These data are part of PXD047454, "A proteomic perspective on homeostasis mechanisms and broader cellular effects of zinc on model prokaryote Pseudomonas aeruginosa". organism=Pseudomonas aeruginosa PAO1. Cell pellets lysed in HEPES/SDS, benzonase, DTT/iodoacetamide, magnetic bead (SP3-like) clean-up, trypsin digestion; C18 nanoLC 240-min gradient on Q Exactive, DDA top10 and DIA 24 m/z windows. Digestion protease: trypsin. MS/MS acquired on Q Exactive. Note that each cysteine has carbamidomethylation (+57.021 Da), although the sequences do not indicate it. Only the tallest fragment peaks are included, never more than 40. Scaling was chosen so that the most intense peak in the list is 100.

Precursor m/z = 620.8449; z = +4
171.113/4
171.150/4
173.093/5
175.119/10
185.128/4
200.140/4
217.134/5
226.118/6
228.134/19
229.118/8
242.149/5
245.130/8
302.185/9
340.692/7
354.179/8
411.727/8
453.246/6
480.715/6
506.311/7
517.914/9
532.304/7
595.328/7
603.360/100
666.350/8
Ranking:
* VQPQQVAAAVALLDEGSTVPFIAR: 0.60
Observed mass: 2479.350 Da
Fragment assignments:
  171.11 internal VA
  175.12 y1
  185.13 internal AL
  200.14 a2
  217.13 internal PF-CO
  226.12 internal QP
  228.13 b2
  229.12 internal LD
  242.15 internal VAA
  245.13 internal PF
  302.19 y5(2+)
  354.18 internal QPQ
  453.25 b4
  506.31 y4
  603.36 y5